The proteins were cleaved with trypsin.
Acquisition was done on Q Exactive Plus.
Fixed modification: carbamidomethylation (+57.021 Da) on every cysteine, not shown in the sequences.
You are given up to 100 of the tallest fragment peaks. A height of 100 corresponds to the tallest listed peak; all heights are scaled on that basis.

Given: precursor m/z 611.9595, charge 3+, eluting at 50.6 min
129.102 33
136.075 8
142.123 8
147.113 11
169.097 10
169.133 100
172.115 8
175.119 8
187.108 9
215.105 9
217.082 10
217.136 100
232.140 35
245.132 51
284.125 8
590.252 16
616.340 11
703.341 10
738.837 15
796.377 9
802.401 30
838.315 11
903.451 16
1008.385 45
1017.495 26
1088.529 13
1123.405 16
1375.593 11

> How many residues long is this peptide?
17 amino acid residues.

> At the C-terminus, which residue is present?
Lysine (K).

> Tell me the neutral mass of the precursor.
With 1.00728 as the proton mass, (m/z − 1.00728) × 3 = 1832.857 Da.

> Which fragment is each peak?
{"147.11": "y1 +K", "187.11": "y3(2+) +PE", "616.34": "y5 +SR", "802.40": "y7 +GE", "903.45": "y8 +T", "1017.50": "y9 +N", "1088.53": "y10 +A", "1375.59": "y13 +DGD", "738.84": "y14(2+) +T", "245.13": "b2 +IM", "129.10": "y1-H2O", "217.14": "a2", "217.08": "internal-TD"}

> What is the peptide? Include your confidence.
IMLTDGDANTGESRPEK [0.99]

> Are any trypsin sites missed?
No missed sites.

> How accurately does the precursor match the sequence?
Calculation gives m/z 611.9598, hence an error of -0.4 ppm.